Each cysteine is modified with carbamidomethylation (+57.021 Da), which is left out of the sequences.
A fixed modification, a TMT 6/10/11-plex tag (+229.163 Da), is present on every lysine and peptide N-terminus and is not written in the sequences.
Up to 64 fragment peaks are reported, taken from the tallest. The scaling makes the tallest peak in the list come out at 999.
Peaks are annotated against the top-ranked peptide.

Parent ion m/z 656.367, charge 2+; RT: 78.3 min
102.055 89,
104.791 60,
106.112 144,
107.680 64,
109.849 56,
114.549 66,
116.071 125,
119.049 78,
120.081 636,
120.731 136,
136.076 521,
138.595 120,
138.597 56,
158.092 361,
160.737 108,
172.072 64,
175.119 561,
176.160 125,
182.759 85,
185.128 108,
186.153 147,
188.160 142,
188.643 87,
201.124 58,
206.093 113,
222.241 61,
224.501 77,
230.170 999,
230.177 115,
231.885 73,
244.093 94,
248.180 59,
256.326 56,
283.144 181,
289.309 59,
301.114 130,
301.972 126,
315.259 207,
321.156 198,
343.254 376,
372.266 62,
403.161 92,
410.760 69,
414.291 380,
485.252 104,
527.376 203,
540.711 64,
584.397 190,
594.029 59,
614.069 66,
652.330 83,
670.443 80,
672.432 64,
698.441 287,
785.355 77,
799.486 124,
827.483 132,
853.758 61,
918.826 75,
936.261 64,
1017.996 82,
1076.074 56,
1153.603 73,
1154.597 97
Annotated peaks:
* 102.055 = E immonium
* 120.081 = F immonium
* 136.076 = Y immonium
* 158.092 = y1-NH3
* 172.072 = internal-GN
* 175.119 = y1
* 185.128 = internal-AL
* 230.170 = tag ion
* 244.093 = internal-NE
* 301.114 = internal-GNE
* 315.259 = a1
* 321.156 = y2-NH3
* 343.254 = b1
* 414.291 = b2
* 485.252 = y3
* 527.376 = b3
* 584.397 = b4
* 670.443 = a5
* 698.441 = b5
* 785.355 = y6
* 799.486 = a6
* 827.483 = b6
Peptide call: LALGNEFYR (0.99)
Elemental formula: C58[13C]4H95N14[15N]O16 | Calculated mass: 1310.7186 Da | Explained intensity: 62% | Cleavages seen: 7 of 8 | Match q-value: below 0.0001 | Precursor neutral mass: 1310.719 Da

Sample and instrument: The analysed material came from Drosophila melanogaster. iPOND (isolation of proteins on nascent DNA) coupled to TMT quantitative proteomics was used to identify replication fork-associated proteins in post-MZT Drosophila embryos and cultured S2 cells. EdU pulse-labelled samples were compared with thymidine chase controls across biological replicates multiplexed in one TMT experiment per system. Sample conditions: material: whole embryos; time: 3-5 h after egg laying (post-MZT); extract: iPOND streptavidin pull-down of EdU-labelled nascent chromatin; multiplexed conditions: EdU pulse and thymidine chase replicates. Enzymatic digestion was performed using trypsin. Fragmentation by HCD.